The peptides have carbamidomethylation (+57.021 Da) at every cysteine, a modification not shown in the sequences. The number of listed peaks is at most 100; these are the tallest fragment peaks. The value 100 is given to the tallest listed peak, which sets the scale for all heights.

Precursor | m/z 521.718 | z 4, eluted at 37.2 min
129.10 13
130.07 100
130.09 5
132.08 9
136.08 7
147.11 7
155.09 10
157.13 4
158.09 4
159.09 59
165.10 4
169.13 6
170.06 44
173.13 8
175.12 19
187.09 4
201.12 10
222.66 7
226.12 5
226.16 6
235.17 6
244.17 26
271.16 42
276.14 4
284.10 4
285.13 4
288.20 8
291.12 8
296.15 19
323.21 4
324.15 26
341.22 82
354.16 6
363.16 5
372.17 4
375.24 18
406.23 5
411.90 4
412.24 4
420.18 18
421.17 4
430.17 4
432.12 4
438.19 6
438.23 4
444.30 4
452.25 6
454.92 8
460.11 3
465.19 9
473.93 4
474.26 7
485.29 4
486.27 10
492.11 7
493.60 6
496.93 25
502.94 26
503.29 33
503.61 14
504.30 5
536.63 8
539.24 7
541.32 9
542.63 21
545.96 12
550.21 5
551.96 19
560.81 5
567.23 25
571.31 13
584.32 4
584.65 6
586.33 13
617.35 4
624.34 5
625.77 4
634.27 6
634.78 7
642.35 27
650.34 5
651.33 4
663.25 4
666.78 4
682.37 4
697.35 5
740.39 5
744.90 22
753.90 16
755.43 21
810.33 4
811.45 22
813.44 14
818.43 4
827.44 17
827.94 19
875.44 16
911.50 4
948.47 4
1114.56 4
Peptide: not identified

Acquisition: Organism of origin: Homo sapiens. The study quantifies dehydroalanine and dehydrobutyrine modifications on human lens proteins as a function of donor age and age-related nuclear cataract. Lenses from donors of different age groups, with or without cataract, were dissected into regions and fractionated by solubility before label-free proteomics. Sample details: material: lens fiber cells; extract: urea-insoluble fraction. Proteolysis was carried out with trypsin. Note that the data were acquired on Q Exactive with HCD fragmentation.